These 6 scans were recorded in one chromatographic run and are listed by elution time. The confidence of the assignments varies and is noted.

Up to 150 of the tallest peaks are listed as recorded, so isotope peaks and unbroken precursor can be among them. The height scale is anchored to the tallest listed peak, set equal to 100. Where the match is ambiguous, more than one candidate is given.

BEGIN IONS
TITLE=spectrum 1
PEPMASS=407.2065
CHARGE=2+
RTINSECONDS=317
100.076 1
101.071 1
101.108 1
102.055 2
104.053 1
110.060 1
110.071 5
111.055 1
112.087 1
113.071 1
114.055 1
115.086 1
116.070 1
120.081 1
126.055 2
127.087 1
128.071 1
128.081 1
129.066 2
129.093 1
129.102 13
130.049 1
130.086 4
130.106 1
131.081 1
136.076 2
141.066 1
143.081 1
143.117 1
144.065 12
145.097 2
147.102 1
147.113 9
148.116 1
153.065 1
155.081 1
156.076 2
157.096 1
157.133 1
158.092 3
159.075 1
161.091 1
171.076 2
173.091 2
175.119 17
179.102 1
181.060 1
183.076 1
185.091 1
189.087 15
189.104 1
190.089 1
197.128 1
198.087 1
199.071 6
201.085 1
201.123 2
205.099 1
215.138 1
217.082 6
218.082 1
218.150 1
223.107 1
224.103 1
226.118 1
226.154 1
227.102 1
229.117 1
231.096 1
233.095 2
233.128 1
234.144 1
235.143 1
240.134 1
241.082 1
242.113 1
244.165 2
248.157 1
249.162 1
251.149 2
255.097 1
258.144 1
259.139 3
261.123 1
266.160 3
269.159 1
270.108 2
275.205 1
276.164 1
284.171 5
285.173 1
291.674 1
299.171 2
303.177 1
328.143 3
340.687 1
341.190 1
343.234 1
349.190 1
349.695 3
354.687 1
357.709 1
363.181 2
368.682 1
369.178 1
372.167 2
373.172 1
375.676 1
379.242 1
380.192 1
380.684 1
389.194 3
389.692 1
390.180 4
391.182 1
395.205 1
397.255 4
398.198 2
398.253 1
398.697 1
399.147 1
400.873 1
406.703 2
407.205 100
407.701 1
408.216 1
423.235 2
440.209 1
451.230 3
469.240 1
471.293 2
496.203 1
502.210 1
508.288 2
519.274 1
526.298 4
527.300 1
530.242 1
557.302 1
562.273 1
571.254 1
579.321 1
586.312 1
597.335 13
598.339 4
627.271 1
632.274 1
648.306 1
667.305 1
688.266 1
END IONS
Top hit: DTAELHK
Probability correct: 90%
Also possible: none found
Precursor mass error: -5.4 ppm
Measured neutral mass: 812.398 Da
Order not fixed by the main ion series: none
What each peak is:
147.11  y1
284.17  y2
397.26  y3
526.30  y4
597.34  y5
299.17  y5(2+)
349.70  y6(2+)
217.08  b2
530.24  b5
667.31  b6
129.10  y1-H2O
130.09  y1-NH3
266.16  y2-H2O
379.24  y3-H2O
508.29  y4-H2O
579.32  y5-H2O
340.69  y6-H2O(2+)
199.07  b2-H2O
270.11  b3-H2O
399.15  b4-H2O
189.09  a2
398.20  prec-H2O(2+)
407.21  prec(2+)
380.19  internal ELH
451.23  internal AELH
101.11  imm K
102.06  imm E
110.07  imm H
130.11  y1-H2O isotope
148.12  y1 isotope
190.09  a2 isotope
218.08  b2 isotope
285.17  y2 isotope
341.19  y6-H2O(2+) isotope
398.70  prec-H2O(2+) isotope
527.30  y4 isotope
598.34  y5 isotope

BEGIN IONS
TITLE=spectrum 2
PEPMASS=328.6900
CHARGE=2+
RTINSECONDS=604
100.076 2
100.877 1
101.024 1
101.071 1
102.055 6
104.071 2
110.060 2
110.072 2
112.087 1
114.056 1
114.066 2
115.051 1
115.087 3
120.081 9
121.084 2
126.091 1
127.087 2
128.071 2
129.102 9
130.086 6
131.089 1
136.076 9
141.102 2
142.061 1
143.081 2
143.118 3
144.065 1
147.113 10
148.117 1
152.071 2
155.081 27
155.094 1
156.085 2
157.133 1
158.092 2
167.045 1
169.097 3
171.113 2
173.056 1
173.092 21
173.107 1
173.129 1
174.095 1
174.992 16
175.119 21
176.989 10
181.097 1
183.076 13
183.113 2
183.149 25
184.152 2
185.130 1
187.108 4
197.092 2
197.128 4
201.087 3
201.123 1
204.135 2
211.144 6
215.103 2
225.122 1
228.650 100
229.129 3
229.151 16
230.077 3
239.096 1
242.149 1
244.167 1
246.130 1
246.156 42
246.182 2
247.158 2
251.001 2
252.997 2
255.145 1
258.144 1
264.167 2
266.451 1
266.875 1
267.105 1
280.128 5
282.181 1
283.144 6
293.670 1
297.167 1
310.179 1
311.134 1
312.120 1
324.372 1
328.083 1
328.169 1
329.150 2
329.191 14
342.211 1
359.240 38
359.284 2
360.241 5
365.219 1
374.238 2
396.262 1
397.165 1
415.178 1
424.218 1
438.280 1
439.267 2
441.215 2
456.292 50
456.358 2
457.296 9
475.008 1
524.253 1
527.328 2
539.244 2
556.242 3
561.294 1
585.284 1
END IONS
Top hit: not identified
Measured neutral mass: 655.365 Da

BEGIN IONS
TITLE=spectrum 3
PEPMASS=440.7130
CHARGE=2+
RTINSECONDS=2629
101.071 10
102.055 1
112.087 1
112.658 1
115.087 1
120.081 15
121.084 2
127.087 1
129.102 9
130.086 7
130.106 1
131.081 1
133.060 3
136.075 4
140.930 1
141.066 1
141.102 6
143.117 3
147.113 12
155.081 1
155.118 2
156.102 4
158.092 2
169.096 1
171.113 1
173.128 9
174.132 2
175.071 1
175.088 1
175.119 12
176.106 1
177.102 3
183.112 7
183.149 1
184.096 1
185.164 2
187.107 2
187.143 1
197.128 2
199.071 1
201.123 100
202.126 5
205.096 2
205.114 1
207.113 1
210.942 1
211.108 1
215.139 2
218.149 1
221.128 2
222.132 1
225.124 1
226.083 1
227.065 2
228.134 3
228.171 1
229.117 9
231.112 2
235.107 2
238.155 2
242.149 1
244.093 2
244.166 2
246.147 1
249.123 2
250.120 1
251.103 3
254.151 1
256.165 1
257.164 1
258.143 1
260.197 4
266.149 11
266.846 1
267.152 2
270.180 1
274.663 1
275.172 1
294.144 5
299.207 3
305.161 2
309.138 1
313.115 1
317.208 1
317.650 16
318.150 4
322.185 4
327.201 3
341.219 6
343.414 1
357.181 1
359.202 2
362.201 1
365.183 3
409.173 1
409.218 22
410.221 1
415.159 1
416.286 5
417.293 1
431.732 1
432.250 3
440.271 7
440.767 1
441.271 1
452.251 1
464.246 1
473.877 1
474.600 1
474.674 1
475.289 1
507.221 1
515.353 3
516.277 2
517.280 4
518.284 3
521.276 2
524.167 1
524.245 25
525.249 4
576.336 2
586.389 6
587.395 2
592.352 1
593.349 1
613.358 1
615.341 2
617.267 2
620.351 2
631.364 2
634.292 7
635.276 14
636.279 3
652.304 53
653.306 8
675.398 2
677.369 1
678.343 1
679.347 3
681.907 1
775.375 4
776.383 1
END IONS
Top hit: DIQDSFR
Probability correct: 95%
Also possible: none found
Precursor mass error: +3.2 ppm
From protein: PsbP C-terminal domain-containing protein (AXG93_4689s1060, A0A176WLW7)
Measured neutral mass: 879.411 Da
Order not fixed by the main ion series: D1-I2
What each peak is:
175.12  y1
322.19  y2
409.22  y3
524.25  y4
652.30  y5
229.12  b2
158.09  y1-NH3
305.16  y2-NH3
507.22  y4-NH3
634.29  y5-H2O
635.28  y5-NH3
317.65  y5-H2O(2+)
211.11  b2-H2O
201.12  a2
207.11  internal SF-CO
235.11  internal SF
242.15  internal IQ
244.09  internal QD
101.07  imm Q
112.09  imm R-NH3
120.08  imm F
121.08  imm F isotope
202.13  a2 isotope
318.15  y5-H2O(2+) isotope
410.22  y3 isotope
525.25  y4 isotope
636.28  y5-NH3 isotope
653.31  y5 isotope

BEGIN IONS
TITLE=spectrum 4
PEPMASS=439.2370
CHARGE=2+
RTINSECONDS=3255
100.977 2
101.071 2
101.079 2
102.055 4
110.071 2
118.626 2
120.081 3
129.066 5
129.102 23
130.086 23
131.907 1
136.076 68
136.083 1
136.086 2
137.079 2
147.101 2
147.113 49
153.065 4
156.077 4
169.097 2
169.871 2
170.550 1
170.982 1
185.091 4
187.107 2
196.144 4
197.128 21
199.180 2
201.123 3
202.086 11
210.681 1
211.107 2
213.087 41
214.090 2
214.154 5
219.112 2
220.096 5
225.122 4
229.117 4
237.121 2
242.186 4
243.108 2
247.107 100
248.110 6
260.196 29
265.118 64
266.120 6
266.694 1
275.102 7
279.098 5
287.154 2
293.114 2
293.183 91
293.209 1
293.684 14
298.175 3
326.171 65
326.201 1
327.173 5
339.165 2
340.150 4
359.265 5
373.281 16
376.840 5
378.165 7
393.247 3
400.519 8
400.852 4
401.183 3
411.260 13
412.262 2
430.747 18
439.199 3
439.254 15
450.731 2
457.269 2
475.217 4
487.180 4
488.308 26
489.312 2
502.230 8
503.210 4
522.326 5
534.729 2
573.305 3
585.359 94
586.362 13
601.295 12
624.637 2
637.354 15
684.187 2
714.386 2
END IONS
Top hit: EYPDLIK
Probability correct: 85%
Also possible: none found
Precursor mass error: +0.2 ppm
From protein: Uncharacterized protein (AXG93_1130s1460, A0A176VHK2)
Measured neutral mass: 876.459 Da
Order not fixed by the main ion series: E1-Y2
What each peak is:
147.11  y1
260.20  y2
373.28  y3
488.31  y4
585.36  y5
293.18  y5(2+)
293.11  b2
129.10  y1-H2O
130.09  y1-NH3
242.19  y2-H2O
275.10  b2-H2O
487.18  b4-H2O
102.06  a1
265.12  a2
185.09  internal PD-CO
201.12  internal DL-CO
213.09  internal PD
229.12  internal DL
326.17  internal PDL
439.25  internal PDLI
136.08  imm Y
137.08  imm Y isotope
214.09  internal PD isotope
266.12  a2 isotope
293.68  y5(2+) isotope
327.17  internal PDL isotope
489.31  y4 isotope
586.36  y5 isotope

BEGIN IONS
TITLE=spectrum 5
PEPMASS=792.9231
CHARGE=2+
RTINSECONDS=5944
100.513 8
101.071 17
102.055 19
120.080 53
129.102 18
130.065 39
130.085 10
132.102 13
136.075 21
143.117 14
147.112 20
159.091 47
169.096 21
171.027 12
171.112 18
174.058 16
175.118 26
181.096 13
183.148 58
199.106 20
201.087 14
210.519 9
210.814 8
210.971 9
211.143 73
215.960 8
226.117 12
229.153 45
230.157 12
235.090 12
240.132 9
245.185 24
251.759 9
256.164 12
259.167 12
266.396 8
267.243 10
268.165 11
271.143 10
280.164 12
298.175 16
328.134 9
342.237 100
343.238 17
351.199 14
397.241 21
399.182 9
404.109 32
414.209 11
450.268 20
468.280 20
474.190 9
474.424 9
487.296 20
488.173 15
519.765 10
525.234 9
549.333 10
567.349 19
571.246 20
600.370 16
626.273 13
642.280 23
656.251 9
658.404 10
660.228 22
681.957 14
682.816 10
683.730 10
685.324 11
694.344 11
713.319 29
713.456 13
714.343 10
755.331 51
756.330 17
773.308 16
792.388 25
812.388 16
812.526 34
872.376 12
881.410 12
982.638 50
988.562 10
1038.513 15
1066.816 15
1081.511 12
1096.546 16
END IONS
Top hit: (+42.01)-MDDAQGIVLLALQR
Probability correct: 90%
Also possible: none found
Precursor mass error: -1.6 ppm
Measured neutral mass: 1583.832 Da
Order not fixed by the main ion series: A4-Q5, A11-Q13
What each peak is:
175.12  y1
487.30  y4
600.37  y5
713.46  y6
812.53  y7
982.64  y9
174.06  b1
404.11  b3
660.23  b6
773.31  b7
872.38  b8
1081.51  b10-NH3
101.07  imm Q

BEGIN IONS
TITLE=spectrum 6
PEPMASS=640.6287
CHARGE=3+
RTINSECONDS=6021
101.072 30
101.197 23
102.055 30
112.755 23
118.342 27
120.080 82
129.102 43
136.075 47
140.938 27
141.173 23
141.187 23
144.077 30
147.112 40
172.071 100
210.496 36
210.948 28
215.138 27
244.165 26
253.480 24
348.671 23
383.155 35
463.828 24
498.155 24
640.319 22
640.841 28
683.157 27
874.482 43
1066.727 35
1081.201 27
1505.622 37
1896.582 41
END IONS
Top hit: no peptide assigned
Measured neutral mass: 1918.864 Da

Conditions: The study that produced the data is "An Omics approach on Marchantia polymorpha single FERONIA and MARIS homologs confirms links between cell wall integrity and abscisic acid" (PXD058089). Species: Marchantia polymorpha. Sample details: run type: fraction series; material: thallus with rhizoids; pooled conditions: Tak-1, Tak-2, Mpfer-1, Mpmri-1; extract: strong cation exchange fractionation; fraction: SCX fraction 5. Protein cleavage by trypsin. How were the spectra acquired? On Q Exactive Plus, using HCD.